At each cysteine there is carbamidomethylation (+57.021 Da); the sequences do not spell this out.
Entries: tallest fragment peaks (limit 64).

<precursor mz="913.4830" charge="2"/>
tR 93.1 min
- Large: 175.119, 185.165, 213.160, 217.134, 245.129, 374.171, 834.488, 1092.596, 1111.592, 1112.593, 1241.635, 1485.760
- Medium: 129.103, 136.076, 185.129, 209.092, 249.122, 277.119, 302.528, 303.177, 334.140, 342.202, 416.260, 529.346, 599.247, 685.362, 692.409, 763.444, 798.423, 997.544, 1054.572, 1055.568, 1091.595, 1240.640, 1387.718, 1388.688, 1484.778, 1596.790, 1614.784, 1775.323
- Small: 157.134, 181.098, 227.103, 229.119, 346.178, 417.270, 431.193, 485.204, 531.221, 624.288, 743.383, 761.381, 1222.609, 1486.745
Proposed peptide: IVEPFEGGYAAYILQR (confidence 0.80); else LVEPFEGGYAAYILQR (confidence 0.10)
Leucine and isoleucine cannot be told apart here.
Ions assigned, taking the likeliest candidate:
mz,ion
185.165,a2
1112.593,y10 13C
217.134,internal PF-CO
213.160,b2
1111.592,y10
245.129,internal PF
374.171,internal EPF
175.119,y1
834.488,y7
416.260,y3
1240.640,y11
1484.778,y13
277.119,internal FE
692.409,y5
997.544,y8
303.177,y2
1054.572,y9
763.444,y6
529.346,y4
342.202,b3
1387.718,y12
136.076,Imm-Y
1596.790,y14-NH3
334.140,internal FEG
209.092,internal EP-H2O
249.122,internal FE-CO
431.193,internal PFEG
227.103,internal EP
1222.609,y11-H2O
229.119,internal VE

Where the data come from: Source organism: Microbacterium sp. Sample details: strain: HG3. Digestion protease: trypsin. Tandem mass spectra were obtained on Q Exactive HF.